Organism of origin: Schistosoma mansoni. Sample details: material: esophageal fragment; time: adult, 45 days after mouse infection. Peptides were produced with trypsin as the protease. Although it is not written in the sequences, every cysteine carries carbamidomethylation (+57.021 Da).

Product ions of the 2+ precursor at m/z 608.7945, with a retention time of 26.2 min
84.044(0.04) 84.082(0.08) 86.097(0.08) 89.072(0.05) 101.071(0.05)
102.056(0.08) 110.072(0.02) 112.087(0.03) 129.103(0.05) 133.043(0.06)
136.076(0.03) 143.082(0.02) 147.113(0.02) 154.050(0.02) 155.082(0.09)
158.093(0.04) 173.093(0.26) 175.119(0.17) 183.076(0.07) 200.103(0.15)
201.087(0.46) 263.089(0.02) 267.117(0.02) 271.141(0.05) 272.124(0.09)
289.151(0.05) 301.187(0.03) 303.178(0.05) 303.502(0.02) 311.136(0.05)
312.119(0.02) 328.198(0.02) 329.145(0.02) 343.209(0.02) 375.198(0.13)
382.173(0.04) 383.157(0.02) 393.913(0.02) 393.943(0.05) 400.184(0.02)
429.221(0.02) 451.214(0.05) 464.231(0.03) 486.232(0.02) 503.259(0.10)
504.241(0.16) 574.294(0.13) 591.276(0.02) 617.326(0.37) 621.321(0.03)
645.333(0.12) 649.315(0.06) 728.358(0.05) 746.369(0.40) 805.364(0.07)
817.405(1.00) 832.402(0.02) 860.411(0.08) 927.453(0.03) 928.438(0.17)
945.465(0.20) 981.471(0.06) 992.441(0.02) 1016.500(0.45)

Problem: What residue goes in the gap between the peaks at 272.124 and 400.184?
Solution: The gap amounts to 128.060; the matching residue is glutamine (Q) at residue mass 128.059.

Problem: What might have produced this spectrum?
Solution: AEAQAEIEAER, 0.99

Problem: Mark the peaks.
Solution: 84.044 is immonium E-H2O, 86.097 is immonium L/I, 101.071 is immonium Q, 102.056 is immonium E, 112.087 is immonium R-NH3, 158.093 is y1-NH3, 173.093 is a2, 175.119 is y1, 183.076 is b2-H2O, 200.103 is int AQ, 201.087 is b2, 271.141 is int AQA, 272.124 is b3, 311.136 is int EAQ-H2O, 329.145 is int EAQ, 375.198 is y3, 382.173 is b4-H2O, 383.157 is b4-NH3, 400.184 is b4, 464.231 is y8-H2O^2, 486.232 is y4-H2O, 504.241 is y4, 617.326 is y5, 728.358 is y6-H2O, 746.369 is y6, 817.405 is y7, 927.453 is y8-H2O, 928.438 is y8-NH3, 945.465 is y8, 1016.500 is y9

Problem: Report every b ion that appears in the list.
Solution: b2, b3 and b4.

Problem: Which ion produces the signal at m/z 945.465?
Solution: m/z 945.465 represents y8, namely the last 8 residues (QAEIEAER), charge 1+.

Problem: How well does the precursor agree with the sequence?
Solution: The expected m/z is 608.7938, making the error +1.1 ppm.

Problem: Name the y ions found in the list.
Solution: y1, y3, y4, y5, y6, y7, y8 and y9.